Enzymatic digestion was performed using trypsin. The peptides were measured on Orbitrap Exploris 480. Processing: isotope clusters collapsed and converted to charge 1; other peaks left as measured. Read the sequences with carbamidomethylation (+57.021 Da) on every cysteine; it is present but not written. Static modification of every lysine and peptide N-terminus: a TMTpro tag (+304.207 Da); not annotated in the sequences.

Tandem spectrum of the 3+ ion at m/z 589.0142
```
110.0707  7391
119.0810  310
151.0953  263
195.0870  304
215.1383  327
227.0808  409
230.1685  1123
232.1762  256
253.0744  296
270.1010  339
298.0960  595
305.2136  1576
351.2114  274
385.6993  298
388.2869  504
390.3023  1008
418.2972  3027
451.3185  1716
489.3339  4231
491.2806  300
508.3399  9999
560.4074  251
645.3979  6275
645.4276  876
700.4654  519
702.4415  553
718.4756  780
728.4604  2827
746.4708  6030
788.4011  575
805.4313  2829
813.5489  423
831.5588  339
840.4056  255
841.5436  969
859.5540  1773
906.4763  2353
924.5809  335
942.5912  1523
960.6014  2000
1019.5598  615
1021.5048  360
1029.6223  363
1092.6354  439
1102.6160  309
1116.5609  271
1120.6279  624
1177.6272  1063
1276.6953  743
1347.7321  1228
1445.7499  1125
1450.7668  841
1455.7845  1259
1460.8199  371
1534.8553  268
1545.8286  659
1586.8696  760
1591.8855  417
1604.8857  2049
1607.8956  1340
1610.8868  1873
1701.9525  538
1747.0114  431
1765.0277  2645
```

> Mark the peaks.
451.3185 -> y1+ +K | 906.4763 -> y5+ | 1019.5598 -> y6+ +I | 1177.6272 -> y8+ +SA | 1347.7321 -> y10+ +LG | 418.2972 -> b1+ +L | 746.4708 -> b5+ | 859.5540 -> b6+ +I | 728.4604 -> b5-H2O+ | 841.5436 -> b6-H2O+ | 390.3023 -> a1+ | 560.4074 -> a3+ | 718.4756 -> a5+ | 831.5588 -> a6+ | 1765.0277 -> p+ | 110.0707 -> imm H | 305.2136 -> tag ion

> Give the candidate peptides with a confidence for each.
LLGSAICAHSK
Estimated probability: 0.95